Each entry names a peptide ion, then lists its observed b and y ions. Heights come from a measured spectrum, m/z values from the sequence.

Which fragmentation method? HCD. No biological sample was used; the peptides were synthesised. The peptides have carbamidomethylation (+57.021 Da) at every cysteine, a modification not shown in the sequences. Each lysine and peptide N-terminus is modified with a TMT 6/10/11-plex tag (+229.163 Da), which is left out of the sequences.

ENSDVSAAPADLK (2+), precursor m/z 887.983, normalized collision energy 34
[359.213,19%] "b1"
[376.276,33%] "y1"
[473.256,13%] "b2"
[489.360,100%] "y2"
[560.288,7%] "b3"
[604.387,11%] "y3"
[675.315,82%] "b4"
[675.424,4%] "y4"
[772.477,69%] "y5"
[774.383,26%] "b5"
[861.415,26%] "b6"
[914.551,6%] "y7"
[932.452,32%] "b7"
[1001.583,20%] "y8"
[1003.489,45%] "b8"
[1100.651,14%] "y9"
[1171.579,3%] "b10"
[1286.606,16%] "b11"
[1416.753,4%] "y12"

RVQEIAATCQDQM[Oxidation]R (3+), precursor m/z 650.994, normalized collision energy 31
[175.119,15%] "y1"
[193.639,3%] "b1++"
[307.203,3%] "b3++"
[322.154,2%] "y2"
[371.724,43%] "b4++"
[386.271,2%] "b1"
[427.168,8%] "y6++"
[428.266,30%] "b5++"
[450.213,35%] "y3"
[463.785,49%] "b6++"
[477.692,7%] "y7++"
[499.303,52%] "b7++"
[513.211,3%] "y8++"
[549.827,31%] "b8++"
[565.240,9%] "y4"
[693.298,12%] "y5"
[693.872,14%] "b10++"
[742.441,6%] "b4"
[751.385,100%] "b11++"
[815.414,17%] "b12++"
[853.329,18%] "y6"
[855.525,8%] "b5"
[888.932,6%] "b13++"
[926.562,10%] "b6"
[954.377,17%] "y7"
[997.599,11%] "b7"
[1025.414,16%] "y8"
[1096.451,13%] "y9"
[1209.535,5%] "y10"
[1338.578,2%] "y11"
[1501.763,2%] "b11"

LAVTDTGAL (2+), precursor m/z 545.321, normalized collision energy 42
[132.102,31%] "y1"
[203.139,12%] "y2"
[260.160,1%] "y3"
[343.254,27%] "b1"
[414.291,80%] "b2"
[513.360,100%] "b3"
[614.407,38%] "b4"
[729.434,53%] "b5"
[830.482,10%] "b6"
[887.504,20%] "b7"
[958.541,2%] "b8"

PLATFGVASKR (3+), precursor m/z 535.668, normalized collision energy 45
[175.119,100%] "y1"
[266.692,3%] "y2++"
[310.208,3%] "y3++"
[327.223,10%] "b1"
[345.727,5%] "y4++"
[395.261,2%] "y5++"
[423.772,5%] "y6++"
[440.307,54%] "b2"
[497.306,8%] "y7++"
[511.344,72%] "b3"
[532.377,3%] "y2"
[547.830,9%] "y8++"
[583.348,15%] "y9++"
[612.392,64%] "b4"
[619.409,8%] "y3"
[639.890,9%] "y10++"
[690.446,25%] "y4"
[715.942,8%] "b10++"
[759.460,16%] "b5"
[789.514,8%] "y5"
[816.482,56%] "b6"
[846.536,33%] "y6"
[915.550,11%] "b7"
[986.587,5%] "b8"
[993.604,30%] "y7"
[1073.619,2%] "b9"
[1094.652,31%] "y8"
[1165.689,31%] "y9"
[1278.773,19%] "y10"

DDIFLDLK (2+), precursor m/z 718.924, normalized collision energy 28
[345.197,18%] "b1"
[376.276,16%] "y1"
[460.224,51%] "b2"
[489.360,100%] "y2"
[573.308,19%] "b3"
[604.387,15%] "y3"
[717.471,14%] "y4"
[720.377,14%] "b4"
[833.461,10%] "b5"
[864.539,16%] "y5"
[948.488,63%] "b6"
[977.623,25%] "y6"
[1061.572,7%] "b7"
[1092.650,8%] "y7"

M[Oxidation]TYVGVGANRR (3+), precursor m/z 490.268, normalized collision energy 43
[175.119,96%] "y1"
[223.135,3%] "y3++"
[258.654,4%] "y4++"
[287.164,11%] "y5++"
[331.220,5%] "y2"
[336.699,9%] "y6++"
[365.209,13%] "y7++"
[377.206,8%] "b1"
[414.744,8%] "y8++"
[445.263,5%] "y3"
[478.253,31%] "b2"
[496.275,100%] "y9++"
[516.300,6%] "y4"
[546.799,30%] "y10++"
[573.322,36%] "y5"
[641.317,12%] "b3"
[672.390,7%] "y6"
[729.411,17%] "y7"
[740.385,3%] "b4"
[797.406,5%] "b5"
[1092.591,3%] "y10"

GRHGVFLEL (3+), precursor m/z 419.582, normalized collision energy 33
[132.102,32%] "y1"
[290.679,1%] "b3++"
[319.190,4%] "b4++"
[368.724,23%] "b5++"
[442.259,100%] "b6++"
[498.801,52%] "b7++"
[563.322,45%] "b8++"
[736.442,2%] "b5"
[883.510,5%] "b6"

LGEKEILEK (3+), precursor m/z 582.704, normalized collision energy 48
[343.254,53%] "b1"
[376.276,100%] "y1"
[400.276,37%] "b2"
[443.792,17%] "b4++"
[505.318,56%] "y2"
[508.313,97%] "b5++"
[529.318,62%] "b3"
[564.855,23%] "b6++"
[609.397,5%] "y6++"
[618.402,61%] "y3"
[621.397,8%] "b7++"
[685.918,5%] "b8++"
[702.429,10%] "y8++"
[731.486,32%] "y4"
[860.529,36%] "y5"
[886.576,8%] "b4"
[1015.619,11%] "b5"

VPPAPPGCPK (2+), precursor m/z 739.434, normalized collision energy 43
[329.239,68%] "b1"
[376.276,16%] "y1"
[394.220,27%] "y5++"
[426.291,6%] "b2"
[442.747,81%] "y6++"
[473.328,100%] "y2"
[575.318,11%] "y9++"
[594.381,4%] "b4"
[633.359,11%] "y3"
[690.381,22%] "y4"
[787.433,47%] "y5"
[884.486,45%] "y6"
[955.523,5%] "y7"
[1052.576,2%] "y8"
[1149.629,5%] "y9"